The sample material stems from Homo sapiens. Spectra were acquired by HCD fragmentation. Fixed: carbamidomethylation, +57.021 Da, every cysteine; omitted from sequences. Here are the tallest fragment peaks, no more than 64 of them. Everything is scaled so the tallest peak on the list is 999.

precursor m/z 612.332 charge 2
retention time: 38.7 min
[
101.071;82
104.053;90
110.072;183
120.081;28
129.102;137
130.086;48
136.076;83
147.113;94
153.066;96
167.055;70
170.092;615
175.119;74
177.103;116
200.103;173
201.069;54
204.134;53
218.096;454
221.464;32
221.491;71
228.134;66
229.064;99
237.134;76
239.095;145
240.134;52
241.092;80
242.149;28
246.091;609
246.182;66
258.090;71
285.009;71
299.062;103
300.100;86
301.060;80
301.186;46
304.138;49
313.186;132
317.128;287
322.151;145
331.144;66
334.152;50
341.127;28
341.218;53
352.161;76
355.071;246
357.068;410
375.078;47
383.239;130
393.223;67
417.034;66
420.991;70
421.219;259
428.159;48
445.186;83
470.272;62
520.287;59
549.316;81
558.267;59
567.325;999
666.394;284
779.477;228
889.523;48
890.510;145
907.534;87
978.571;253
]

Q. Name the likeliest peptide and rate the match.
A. NMAQLVPSHVK (confident, 99%)

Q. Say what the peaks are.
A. y5 = 567.325, b2 = 246.091, a2 = 218.096, b3 = 317.128, y6 = 666.394, int. VPSH = 421.219, y9 = 978.571, y7 = 779.477, immonium H = 110.072, int. AQ = 200.103, y8-NH3 = 890.510, int. PSH = 322.151, y1-H2O = 129.102, int. AQL = 313.186, y3 = 383.239, b2-NH3 = 229.064, y1 = 147.113, immonium M = 104.053, y8 = 907.534, b3-NH3 = 300.100, b4 = 445.186, immonium Q = 101.071, y5-H2O = 549.316, int. HV = 237.134, int. MAQ = 331.144, y2 = 246.182, y4 = 470.272, b5 = 558.267, int. QLV = 341.218, int. PSH-H2O = 304.138, b4-NH3 = 428.159, y8-H2O = 889.523, y1-NH3 = 130.086, int. QL = 242.149

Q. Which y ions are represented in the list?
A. y1, y2, y3, y4, y5, y6, y7, y8 and y9.

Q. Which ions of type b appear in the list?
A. b2, b3, b4 and b5.